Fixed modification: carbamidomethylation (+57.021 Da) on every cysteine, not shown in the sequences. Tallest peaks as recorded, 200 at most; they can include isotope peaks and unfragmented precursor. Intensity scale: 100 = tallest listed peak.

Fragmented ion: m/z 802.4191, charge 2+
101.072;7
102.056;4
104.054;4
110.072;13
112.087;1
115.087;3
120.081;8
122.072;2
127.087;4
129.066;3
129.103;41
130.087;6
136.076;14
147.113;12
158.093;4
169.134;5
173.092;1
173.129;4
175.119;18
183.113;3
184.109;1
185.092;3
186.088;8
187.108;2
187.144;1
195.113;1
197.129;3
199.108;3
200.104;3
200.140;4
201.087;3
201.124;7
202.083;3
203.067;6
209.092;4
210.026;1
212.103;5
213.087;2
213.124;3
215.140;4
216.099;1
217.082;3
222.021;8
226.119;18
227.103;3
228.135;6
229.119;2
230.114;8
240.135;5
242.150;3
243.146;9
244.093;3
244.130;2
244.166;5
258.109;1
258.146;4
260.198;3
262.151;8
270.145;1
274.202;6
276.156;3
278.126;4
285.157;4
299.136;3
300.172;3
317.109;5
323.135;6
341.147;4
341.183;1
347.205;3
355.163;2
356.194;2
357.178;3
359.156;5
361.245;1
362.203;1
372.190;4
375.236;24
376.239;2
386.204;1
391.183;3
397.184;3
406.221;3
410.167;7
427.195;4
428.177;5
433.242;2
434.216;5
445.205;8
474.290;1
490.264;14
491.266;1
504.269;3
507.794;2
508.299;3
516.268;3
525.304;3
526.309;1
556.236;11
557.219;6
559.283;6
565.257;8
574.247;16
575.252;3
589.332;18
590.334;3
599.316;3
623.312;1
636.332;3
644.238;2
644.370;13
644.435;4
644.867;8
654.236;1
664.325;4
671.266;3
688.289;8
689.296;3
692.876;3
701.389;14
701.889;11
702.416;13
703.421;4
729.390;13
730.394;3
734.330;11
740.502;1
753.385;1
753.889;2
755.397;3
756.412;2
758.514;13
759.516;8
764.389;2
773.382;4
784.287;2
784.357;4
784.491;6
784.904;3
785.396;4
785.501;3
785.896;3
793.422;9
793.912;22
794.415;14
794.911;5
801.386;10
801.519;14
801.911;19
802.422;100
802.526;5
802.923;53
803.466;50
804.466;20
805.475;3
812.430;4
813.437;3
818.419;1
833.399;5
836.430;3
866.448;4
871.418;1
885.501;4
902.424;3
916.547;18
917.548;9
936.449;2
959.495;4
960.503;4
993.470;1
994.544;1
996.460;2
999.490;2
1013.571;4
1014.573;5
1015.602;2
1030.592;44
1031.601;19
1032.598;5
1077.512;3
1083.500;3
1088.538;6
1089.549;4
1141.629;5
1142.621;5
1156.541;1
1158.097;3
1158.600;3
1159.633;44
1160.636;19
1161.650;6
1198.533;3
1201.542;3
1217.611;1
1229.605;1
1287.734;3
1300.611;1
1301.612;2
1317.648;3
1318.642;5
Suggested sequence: SN[Deamidated]NKENITIVDISR [99%]
Modifications: deamidation on N2 | Formula: C66H114N20O26 | Calculated mass: 1602.8213 Da | Mass error: +1.5 ppm | Matched intensity: 50% | Cleavages seen: 11 of 13 | Source protein: Transmembrane protein 126A (TMEM126A, Q9H061) | Protein's organism: Homo sapiens | Neutral mass: 1602.824 Da | Order not shown by the fragments: S1-N2, I7-T8
Peak identities: imm. E (102.056), imm. R-17 (112.087), y1-17 (158.093), int(IS-28) (173.129), y1 (175.119), int(IS-18) (183.113), int(IT-28) (187.144), int(IT-18) (197.129), int(NI-28) (200.140), int(IS) (201.124), b2 (203.067), int(IT) (215.140), int(EN-28) (216.099), int(NI) (228.135), int(DI) (229.119), int(KE-18) (240.135), int(NK) (243.146), int(EN) (244.093), int(KE) (258.146), y2 (262.151), b3 (317.109), int(ENI) (357.178), int(NKE) (372.190), y3 (375.236), y3+i (376.239), b4-18 (427.195), b4-17 (428.177), b4 (445.205), y4 (490.264), y4+i (491.266), b5-18 (556.236), b5-17 (557.219), b5 (574.247), b5+i (575.252), y5 (589.332), y5+i (590.334), y11^2 (644.370), y11^2+i (644.867), b6-17 (671.266), b6 (688.289), b6+i (689.296), y12-17^2 (692.876), y12^2 (701.389), y12^2+i (701.889), y6 (702.416), y6+i (703.421), p-17^2 (793.912), p-17^2+i (794.415), p-17^2+2i (794.911), p^2 (802.422), p^2+i (802.923), b8 (902.424), y8 (916.547), y8+i (917.548), y9-17 (1013.571), y9 (1030.592), y9+i (1031.601), y9+2i (1032.598), y10-18 (1141.629), y10 (1159.633), y10+i (1160.636), b11 (1229.605), y11 (1287.734)

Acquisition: The sample comes from Homo sapiens. Experimental condition: material: bladder tissue; method: LC-MS/MS, Q Exactive HF. The proteins were cleaved with trypsin. The experiment used HCD for fragmentation.